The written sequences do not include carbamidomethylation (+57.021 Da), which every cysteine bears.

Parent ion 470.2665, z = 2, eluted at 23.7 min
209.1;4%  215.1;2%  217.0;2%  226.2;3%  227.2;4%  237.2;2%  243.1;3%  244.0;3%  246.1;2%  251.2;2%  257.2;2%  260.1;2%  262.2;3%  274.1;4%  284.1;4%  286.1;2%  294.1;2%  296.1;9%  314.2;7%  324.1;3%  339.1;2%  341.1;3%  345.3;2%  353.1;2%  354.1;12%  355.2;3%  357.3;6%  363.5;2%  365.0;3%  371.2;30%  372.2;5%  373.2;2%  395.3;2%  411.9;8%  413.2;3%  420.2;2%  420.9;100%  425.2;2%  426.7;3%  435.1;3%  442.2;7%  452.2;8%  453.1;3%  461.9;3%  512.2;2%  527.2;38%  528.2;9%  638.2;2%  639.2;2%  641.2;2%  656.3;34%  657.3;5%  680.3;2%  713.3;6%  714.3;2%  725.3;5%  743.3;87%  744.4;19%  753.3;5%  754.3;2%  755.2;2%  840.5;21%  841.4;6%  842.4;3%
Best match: VPSEGVPVR
Certainty: confident, 99%
Molecular formula: C41H70N12O13
Theoretical neutral mass: 938.5185 Da
Bond coverage: 6 of 8
Species: Bacillus subtilis
Residues the ladder does not order: G5-V6, V8-R9
Fragment matches: 274.1 (y2); 284.1 (b3); 354.1 (y3-NH3); 355.2 (y3-NH3 iso1); 371.2 (y3); 413.2 (b4); 420.9 (y8^2+); 442.2 (a5); 527.2 (y5); 528.2 (y5 iso1); 656.3 (y6); 657.3 (y6 iso1); 725.3 (y7-H2O); 743.3 (y7); 744.4 (y7 iso1); 840.5 (y8); 841.4 (y8 iso1)

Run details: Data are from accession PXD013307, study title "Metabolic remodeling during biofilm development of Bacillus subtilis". This one is from Bacillus subtilis subsp. subtilis NCIB 3610 = ATCC 6051 = DSM 10. Recorded for this sample: strain: NCIB 3610; material: pellicle biofilm cells; time: 32 h. The peptides come from proteins digested with trypsin. MS2 fragmentation method: HCD. The fragment scans are low resolution (about ±0.5 m/z).